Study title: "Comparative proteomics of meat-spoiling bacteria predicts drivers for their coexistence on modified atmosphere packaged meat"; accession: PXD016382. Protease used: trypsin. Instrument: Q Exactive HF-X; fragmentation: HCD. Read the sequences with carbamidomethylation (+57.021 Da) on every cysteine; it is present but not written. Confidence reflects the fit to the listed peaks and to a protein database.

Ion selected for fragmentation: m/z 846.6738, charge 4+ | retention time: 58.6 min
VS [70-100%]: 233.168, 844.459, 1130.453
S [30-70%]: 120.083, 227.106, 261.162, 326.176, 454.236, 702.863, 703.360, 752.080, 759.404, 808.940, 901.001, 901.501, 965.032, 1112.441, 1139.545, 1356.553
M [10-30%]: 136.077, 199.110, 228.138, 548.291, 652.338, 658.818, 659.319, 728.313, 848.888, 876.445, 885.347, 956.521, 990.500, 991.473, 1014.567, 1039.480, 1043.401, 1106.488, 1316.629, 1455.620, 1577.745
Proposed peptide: (-17.03)-QYATHEGDTGSPEVQIAVLTAEINHLNEHAR
Match confidence: fairly confident
Alternatives: n/a
Molecular formula: C145H223N43O51
Theoretical neutral mass: 3382.6178 Da
Error: +14.3 ppm
Matched intensity: 69%
Backbone bonds with an ion: 11 of 30
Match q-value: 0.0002
Source protein: Small ribosomal subunit protein uS15 (rpsO, A0A2R8A0S9)
Organism: Carnobacterium divergens
Peak assignments: immonium Y (136.077) | int. PE-CO (199.110) | int. PE (227.106) | int. VQ (228.138) | int. PEV (326.176) | int. PEVQ (454.236) | y11++ (652.338) | y12++ (702.863) | y12++ 13C (703.360) | b14++ (728.313) | y20+++ (752.080) | y13++ (759.404) | y14++ (808.940) | y15++ (844.459) | b16++ (848.888) | b8 (885.347) | y16++ (901.001) | y16++ 13C (901.501) | y17-NH3++ (956.521) | y17++ (965.032) | y8 (990.500) | y18++ (1014.567) | b11-H2O (1112.441) | b11 (1130.453) | b13 (1356.553) | b14 (1455.620)